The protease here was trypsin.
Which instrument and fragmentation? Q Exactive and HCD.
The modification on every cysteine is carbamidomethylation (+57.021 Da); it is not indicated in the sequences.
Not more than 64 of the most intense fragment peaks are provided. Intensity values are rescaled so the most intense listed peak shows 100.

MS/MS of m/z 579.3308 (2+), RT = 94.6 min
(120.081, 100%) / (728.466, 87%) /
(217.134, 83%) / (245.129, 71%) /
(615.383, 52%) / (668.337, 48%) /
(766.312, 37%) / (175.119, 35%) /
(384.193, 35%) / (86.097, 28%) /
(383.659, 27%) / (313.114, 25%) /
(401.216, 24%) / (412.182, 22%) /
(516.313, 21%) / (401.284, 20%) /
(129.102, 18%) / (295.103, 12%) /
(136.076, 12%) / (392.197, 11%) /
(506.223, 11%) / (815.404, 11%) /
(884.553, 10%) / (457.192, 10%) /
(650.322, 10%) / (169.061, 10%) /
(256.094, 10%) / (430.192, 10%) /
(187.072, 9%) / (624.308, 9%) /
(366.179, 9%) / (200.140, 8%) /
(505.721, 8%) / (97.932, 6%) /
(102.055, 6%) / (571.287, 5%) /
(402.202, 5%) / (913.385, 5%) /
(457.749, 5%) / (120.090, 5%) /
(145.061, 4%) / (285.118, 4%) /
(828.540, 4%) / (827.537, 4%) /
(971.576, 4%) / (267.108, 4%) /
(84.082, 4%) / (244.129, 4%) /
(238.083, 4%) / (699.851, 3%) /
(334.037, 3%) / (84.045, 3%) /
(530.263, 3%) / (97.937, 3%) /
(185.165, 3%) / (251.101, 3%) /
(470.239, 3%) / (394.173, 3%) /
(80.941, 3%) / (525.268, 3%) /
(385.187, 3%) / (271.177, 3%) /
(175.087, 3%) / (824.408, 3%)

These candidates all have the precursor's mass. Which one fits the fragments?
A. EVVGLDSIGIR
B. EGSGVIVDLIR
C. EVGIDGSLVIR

B, peptide EGSGVIVDLIR. Count of matched b and y ions: 1 for A, 10 for B and 1 for C.

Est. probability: 99%
What each peak is: 84.045 E-H2O immonium; 86.097 L/I immonium; 102.055 a1; 169.061 b2-H2O; 175.119 y1; 187.072 b2; 244.129 SGV internal; 256.094 b3-H2O; 271.177 y2-NH3; 313.114 b4-H2O; 401.284 y3; 412.182 b5-H2O; 430.192 b5; 516.313 y4; 525.268 b6-H2O; 615.383 y5; 728.466 y6; 827.537 y7; 828.540 y7 iso1; 884.553 y8; 971.576 y9